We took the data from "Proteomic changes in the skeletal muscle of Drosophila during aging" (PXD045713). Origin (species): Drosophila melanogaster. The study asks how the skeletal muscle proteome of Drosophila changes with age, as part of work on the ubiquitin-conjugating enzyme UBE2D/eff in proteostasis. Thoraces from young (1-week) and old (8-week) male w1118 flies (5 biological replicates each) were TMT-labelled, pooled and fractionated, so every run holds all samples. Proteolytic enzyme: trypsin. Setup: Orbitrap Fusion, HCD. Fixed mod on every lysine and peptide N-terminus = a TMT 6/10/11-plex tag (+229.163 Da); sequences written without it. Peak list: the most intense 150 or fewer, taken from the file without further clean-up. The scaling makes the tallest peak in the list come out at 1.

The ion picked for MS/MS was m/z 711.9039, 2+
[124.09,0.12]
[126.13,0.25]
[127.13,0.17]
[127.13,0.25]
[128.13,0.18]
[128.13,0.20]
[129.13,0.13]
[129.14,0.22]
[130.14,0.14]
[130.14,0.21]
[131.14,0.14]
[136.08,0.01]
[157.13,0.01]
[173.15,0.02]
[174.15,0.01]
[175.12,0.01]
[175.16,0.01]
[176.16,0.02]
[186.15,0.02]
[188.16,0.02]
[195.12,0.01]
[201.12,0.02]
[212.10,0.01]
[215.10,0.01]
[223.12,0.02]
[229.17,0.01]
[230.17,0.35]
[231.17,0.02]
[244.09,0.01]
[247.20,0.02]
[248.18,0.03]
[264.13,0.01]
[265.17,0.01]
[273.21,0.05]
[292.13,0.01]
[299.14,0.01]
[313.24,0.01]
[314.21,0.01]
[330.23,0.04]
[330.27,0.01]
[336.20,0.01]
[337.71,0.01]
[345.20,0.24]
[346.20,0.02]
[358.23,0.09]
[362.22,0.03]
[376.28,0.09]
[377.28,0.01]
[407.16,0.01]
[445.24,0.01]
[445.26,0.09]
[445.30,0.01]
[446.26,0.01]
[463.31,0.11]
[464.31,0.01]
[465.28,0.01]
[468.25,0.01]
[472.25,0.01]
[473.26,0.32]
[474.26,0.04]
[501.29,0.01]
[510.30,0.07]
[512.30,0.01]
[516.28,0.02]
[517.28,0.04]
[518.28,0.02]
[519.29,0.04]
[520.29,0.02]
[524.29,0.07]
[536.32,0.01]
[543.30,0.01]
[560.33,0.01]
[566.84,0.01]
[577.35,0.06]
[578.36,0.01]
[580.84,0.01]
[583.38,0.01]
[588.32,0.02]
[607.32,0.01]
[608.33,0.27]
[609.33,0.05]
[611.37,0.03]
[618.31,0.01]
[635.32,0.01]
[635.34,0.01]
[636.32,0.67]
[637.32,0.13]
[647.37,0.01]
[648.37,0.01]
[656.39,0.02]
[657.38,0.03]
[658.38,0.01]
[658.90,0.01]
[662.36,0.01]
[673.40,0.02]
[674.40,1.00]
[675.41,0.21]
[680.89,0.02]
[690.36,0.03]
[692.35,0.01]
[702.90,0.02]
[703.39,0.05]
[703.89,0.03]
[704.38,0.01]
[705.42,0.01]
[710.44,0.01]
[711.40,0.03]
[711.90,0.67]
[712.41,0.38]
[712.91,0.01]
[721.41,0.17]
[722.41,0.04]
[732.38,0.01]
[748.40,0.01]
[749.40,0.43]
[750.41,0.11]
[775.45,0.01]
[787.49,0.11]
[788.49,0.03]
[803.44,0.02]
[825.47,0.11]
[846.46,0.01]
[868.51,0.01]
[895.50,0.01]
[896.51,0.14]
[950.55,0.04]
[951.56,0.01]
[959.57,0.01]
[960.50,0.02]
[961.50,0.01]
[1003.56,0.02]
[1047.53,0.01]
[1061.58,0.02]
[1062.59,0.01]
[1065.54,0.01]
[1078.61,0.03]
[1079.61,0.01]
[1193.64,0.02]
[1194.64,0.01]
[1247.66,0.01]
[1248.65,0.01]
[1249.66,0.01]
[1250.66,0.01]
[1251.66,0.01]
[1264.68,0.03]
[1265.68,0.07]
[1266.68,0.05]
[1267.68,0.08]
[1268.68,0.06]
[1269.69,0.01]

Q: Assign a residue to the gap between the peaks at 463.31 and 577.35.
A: Measured gap 114.04 versus residue mass 114.04: a match to asparagine (N).

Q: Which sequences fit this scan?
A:
1) DQYIPNSK (prob. 99%)

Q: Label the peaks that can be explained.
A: reporter ion = 126.13, reporter ion = 127.13, reporter ion = 127.13, reporter ion = 128.13, reporter ion = 128.13, reporter ion = 129.13, reporter ion = 129.14, reporter ion = 130.14, reporter ion = 130.14, reporter ion = 131.14, Y immonium = 136.08, int PN = 212.10, intact tag = 230.17, intact tag iso1 = 231.17, int QY-CO = 264.13, int QY = 292.13, int PNS = 299.14, y4 2+ = 337.71, b1 = 345.20, b1 iso1 = 346.20, y1 = 376.28, y1 iso1 = 377.28, a2 = 445.26, y2-H2O = 445.30, a2 iso1 = 446.26, y2 = 463.31, y2 iso1 = 464.31, b2 = 473.26, b2 iso1 = 474.26, y3-NH3 = 560.33, y3 = 577.35, y3 iso1 = 578.36, a3 = 608.33, a3 iso1 = 609.33, b3-H2O = 618.31, b3 = 636.32, b3 iso1 = 637.32, y4-H2O = 656.39, y4-NH3 = 657.38, y4-NH3 iso1 = 658.38, y4 = 674.40, y4 iso1 = 675.41, precursor-H2O 2+ = 702.90, precursor-NH3 2+ = 703.39, precursor-NH3 2+ iso1 = 703.89, precursor 2+ = 711.90, precursor 2+ iso1 = 712.41, precursor 2+ iso2 = 712.91, a4 = 721.41, a4 iso1 = 722.41, b4-NH3 = 732.38, b4 = 749.40, b4 iso1 = 750.41, y5 = 787.49, y5 iso1 = 788.49, b5 = 846.46, y6 = 950.55, y6 iso1 = 951.56, b6 = 960.50, b6 iso1 = 961.50, b7 = 1047.53, y7-NH3 = 1061.58, y7-NH3 iso1 = 1062.59, y7 = 1078.61, y7 iso1 = 1079.61

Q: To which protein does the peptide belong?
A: Acyltransferase (Dmel\CG1941, Q7JYK2), residues 338 to 345.

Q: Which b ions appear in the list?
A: b1, b2, b3, b4, b5, b6 and b7.

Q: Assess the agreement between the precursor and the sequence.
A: Calculated m/z 711.9033 implies an error of +0.9 ppm.